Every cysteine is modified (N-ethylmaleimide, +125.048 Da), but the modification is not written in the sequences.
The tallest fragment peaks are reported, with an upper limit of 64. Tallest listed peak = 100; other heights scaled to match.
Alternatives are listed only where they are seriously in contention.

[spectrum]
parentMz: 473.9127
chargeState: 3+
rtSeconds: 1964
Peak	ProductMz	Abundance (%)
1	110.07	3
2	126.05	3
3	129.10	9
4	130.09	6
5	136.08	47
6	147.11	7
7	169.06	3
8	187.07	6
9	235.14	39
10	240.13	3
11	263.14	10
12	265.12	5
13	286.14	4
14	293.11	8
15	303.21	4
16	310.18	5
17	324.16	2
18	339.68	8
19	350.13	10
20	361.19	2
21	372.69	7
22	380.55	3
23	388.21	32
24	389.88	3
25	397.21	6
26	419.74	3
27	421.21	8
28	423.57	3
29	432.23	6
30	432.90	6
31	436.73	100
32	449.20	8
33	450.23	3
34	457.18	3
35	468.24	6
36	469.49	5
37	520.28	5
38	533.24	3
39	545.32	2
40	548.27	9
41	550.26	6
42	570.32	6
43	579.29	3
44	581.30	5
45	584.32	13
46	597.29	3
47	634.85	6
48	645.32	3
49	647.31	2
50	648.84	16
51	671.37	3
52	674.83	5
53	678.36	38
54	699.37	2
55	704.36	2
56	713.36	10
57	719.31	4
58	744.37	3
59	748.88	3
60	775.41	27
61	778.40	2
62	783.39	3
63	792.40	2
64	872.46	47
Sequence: VYEGVPPPYDRK
Estimated confidence: 0.99
Elemental formula: C66H98N16O19
Precursor mass error: -2.2 ppm
Intensity explained: 72%
Bond coverage: 8 of 11
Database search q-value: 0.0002
Order taken from the database: V1-Y2, E3-G4, Y9-D10
Annotation: y1-H2O (129.10) | y1-NH3 (130.09) | imm Y (136.08) | y1 (147.11) | int(EG-H2O) (169.06) | int(EG) (187.07) | a2 (235.14) | b2 (263.14) | int(YE-CO) (265.12) | int(EGV) (286.14) | int(YE) (293.11) | y2 (303.21) | y5 2+ (339.68) | int(YEG) (350.13) | y6 2+ (388.21) | a4 (421.21) | y7 2+ (436.73) | b4 (449.20) | a5 (520.28) | b5 (548.27) | y4 (581.30) | b6 (645.32) | y5 (678.36) | y6 (775.41) | y7 (872.46)

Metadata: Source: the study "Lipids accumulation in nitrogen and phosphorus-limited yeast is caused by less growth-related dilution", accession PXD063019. Species listed for the study: Yarrowia lipolytica and Rhodotorula toruloides. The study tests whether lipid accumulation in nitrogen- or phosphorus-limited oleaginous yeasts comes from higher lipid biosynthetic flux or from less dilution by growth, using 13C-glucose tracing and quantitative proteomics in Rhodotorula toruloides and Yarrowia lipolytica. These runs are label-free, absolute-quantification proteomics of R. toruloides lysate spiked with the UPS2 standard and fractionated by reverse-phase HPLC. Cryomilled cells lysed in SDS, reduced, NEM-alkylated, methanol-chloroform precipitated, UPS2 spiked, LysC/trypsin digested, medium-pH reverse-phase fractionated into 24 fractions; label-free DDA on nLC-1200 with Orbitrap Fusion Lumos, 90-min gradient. Conditions of this sample: strain: IFO0880; material: cells; method: label-free data-dependent acquisition, Orbitrap Fusion Lumos. The digesting enzyme was trypsin. Precursor fragmentation: HCD.